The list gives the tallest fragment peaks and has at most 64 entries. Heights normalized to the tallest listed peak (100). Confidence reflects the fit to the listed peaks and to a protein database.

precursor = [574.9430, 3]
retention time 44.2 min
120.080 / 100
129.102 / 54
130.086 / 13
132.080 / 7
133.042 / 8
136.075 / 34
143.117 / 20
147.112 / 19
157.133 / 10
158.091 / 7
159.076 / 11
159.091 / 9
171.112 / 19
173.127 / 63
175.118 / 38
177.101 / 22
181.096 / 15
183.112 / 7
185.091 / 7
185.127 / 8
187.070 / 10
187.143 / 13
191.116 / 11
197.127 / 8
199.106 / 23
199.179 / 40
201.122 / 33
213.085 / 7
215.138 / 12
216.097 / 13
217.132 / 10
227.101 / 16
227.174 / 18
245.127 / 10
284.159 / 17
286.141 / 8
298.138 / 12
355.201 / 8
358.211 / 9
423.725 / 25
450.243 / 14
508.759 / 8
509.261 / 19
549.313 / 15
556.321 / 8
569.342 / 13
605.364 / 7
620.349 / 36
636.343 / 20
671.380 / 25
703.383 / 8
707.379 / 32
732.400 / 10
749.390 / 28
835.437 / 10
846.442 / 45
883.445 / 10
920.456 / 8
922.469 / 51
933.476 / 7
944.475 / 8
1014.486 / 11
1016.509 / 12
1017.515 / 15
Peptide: ASC[Carbamidomethyl]IDSTAAPEAVFQR [90%]
Modifications: carbamidomethylation on C3
Precursor mass error: +1.7 ppm
Explained intensity: 28%
Peak identities: 175.118 y1, 450.243 y3, 549.313 y4, 620.349 y5, 749.390 y6, 846.442 y7, 423.725 y7++, 159.076 b2, 158.091 y1-NH3, 298.138 int APE, 120.080 immonium F, 133.042 immonium C(cam)

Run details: The sample was prepared from Phaeodactylum tricornutum. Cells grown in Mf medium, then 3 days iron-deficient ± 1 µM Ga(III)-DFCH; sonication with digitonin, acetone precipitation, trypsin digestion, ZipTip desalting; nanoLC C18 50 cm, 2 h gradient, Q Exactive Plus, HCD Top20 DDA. Conditions of this sample: material: cells. The proteins were cleaved with trypsin. Measured on Q Exactive Plus.